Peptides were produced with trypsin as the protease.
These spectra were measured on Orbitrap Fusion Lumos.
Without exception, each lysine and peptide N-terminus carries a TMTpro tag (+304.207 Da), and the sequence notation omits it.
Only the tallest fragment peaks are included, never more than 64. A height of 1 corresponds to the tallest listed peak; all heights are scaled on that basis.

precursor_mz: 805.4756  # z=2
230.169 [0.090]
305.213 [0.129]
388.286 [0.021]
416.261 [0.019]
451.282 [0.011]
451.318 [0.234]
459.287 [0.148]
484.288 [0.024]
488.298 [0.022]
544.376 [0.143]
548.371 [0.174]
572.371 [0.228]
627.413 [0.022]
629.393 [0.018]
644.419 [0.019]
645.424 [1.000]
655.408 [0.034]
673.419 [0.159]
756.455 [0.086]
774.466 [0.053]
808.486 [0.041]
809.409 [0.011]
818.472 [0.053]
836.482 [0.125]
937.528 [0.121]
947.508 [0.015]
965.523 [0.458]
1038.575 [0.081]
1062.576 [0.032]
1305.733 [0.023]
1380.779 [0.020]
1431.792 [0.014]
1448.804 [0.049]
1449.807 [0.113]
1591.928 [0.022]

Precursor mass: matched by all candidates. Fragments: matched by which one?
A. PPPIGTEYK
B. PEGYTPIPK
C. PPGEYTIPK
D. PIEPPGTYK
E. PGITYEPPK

E, namely PGITYEPPK.

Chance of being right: 99%
Ions assigned:
- 305.213: intact tag
- 451.318: y1
- 459.287: b2
- 544.376: a3
- 548.371: y2
- 572.371: b3
- 627.413: y3-H2O
- 645.424: y3
- 655.408: b4-H2O
- 673.419: b4
- 756.455: y4-H2O
- 774.466: y4
- 808.486: a5
- 818.472: b5-H2O
- 836.482: b5
- 937.528: y5
- 947.508: b6-H2O
- 965.523: b6
- 1038.575: y6
- 1062.576: b7